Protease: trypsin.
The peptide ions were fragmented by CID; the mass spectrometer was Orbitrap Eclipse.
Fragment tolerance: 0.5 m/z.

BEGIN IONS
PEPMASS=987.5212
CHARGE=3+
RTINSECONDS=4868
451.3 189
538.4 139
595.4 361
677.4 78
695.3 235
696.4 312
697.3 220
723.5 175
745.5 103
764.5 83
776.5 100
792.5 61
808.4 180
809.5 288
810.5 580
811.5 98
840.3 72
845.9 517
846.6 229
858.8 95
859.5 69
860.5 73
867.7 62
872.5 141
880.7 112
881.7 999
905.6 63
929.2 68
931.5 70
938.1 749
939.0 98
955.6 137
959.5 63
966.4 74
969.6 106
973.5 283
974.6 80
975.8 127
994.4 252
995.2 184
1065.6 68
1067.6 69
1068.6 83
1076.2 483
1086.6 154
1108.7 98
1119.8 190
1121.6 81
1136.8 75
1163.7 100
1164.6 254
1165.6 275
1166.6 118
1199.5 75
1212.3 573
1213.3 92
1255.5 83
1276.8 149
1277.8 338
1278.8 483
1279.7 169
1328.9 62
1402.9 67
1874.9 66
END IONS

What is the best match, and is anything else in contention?
  [TMTpro]-SVSVVETDYDQYALLYSQGSK[TMTpro] | 0.99

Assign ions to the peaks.
451.3  y1
538.4  y2
595.4  y3
723.5  y4
810.5  y5
973.5  y6
1086.6  y7
677.4  b4
776.5  b5
905.6  b6
1121.6  b8
764.5  b11^2
845.9  b12^2
881.7  b13^2
1874.9  b14
938.1  b14^2
994.4  b15^2
1076.2  b16^2
1119.8  b17^2
1212.3  b19^2
1255.5  b20^2
792.5  y5-18
955.6  y6-18
1068.6  y7-18
872.5  b13-18^2
929.2  b14-18^2
811.5  y5+i
974.6  y6+i

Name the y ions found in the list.
y1, y2, y3, y4, y5, y6 and y7.